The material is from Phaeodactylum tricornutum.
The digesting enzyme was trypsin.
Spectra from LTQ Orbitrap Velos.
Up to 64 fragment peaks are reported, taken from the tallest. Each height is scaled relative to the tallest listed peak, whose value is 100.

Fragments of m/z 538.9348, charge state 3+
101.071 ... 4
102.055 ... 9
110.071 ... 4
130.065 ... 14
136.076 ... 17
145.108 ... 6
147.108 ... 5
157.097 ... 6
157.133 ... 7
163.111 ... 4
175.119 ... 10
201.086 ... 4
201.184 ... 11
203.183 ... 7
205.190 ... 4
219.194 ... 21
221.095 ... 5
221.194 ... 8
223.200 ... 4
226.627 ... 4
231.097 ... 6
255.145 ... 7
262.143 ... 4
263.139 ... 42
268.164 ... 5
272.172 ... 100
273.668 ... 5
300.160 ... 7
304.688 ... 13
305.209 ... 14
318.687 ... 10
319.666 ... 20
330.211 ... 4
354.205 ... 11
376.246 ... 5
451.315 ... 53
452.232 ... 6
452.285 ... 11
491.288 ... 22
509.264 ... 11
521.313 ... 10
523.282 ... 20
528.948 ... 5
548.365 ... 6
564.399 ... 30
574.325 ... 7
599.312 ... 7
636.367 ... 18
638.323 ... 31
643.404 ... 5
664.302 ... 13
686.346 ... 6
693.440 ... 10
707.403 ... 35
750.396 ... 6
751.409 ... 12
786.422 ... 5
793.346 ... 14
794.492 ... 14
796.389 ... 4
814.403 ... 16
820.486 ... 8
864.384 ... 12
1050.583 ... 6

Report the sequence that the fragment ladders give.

The 3+ precursor at m/z 538.9348 corresponds to a neutral mass of 1613.783 Da.

From the C-terminus, the y series, with water plus one proton (19.018) as its origin:
y1 175.119: +156.101 = R
y2 272.172: +97.053 = P
y 664.302: +392.130 = an unread stretch
y 793.346: +129.044 = E
y 864.384: +71.038 = A
Spacing between the final y ion and MH+: 750.41 = an unread stretch

The b ladder begins at 1.007 (a proton) and is read from the N-terminus:
b1 491.288: +490.281 = W with the terminal +304.21
b2 638.323: +147.035 = M(+15.99)
b3 751.409: +113.086 = L/I

Together the steps give [+304.2054]-WM[+15.9949]LAE<gap 392.130>PR, with each open stretch written as its mass. Any L could be I.

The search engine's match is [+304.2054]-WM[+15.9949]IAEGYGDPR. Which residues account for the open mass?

392.130 Da is GYGD, whose residues add up to 392.133.
Its calculated mass is 1613.781 Da, and the precursor gives 1613.783.

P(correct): 0.99
Interpreted peaks:
- 175.119: y1
- 272.172: y2
- 664.302: y6
- 793.346: y7
- 864.384: y8
- 491.288: b1
- 638.323: b2
- 751.409: b3
- 255.145: y2-NH3
- 574.325: b2-CH4SO
- 102.055: E immonium
- 136.076: Y immonium